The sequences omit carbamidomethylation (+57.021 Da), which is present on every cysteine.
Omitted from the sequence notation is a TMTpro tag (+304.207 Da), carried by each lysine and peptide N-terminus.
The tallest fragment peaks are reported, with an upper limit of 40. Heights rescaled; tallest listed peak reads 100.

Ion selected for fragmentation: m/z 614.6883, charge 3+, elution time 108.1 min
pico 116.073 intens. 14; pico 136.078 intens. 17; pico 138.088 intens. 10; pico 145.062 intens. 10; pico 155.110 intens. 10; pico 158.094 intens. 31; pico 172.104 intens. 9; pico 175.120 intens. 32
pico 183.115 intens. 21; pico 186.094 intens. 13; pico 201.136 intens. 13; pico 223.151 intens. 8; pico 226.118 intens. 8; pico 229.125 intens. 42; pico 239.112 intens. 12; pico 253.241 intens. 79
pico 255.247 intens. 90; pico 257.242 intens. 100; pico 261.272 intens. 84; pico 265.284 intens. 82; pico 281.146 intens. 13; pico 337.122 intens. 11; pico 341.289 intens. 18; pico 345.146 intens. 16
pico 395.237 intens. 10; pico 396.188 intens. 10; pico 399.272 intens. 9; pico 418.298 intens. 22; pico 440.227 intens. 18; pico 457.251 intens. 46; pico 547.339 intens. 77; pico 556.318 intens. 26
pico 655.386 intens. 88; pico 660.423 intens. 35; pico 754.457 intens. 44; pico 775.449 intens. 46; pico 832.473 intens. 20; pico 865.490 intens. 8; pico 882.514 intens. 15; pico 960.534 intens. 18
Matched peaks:
  175.120 y1 +R
  457.251 y4 +PQG
  229.125 y4++
  556.318 y5 +V
  655.386 y6 +V
  754.457 y7 +V
  882.514 y8 +Q
  418.298 b1 +L
  547.339 b2 +E
  660.423 b3 +L
  775.449 b4 +D
  832.473 b5 +G
  960.534 b6 +Q
  158.094 y1-NH3
  440.227 y4-NH3
  865.490 y8-NH3
  226.118 int. PQ
Putative peptide: LELDGQQVVVPQGR
Confidence: 90%
Other contenders: none
Calculated monoisotopic mass: 1841.0332 Da; Mass error: +5.4 ppm; Explained intensity: 47%; Bonds covered: 11 of 13; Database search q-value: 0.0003; Residues whose order the peaks leave open: P11-G13

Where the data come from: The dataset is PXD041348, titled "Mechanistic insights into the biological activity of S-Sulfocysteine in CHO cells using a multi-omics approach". Taxonomy: Cricetulus griseus. Sample conditions: run type: fraction series; strain: CHO-K1 GS; material: cells; extract: tryptic peptides, high pH reversed-phase fraction; fraction: fraction 2. Digestion enzyme: trypsin. Mass spectrometer: timsTOF Pro.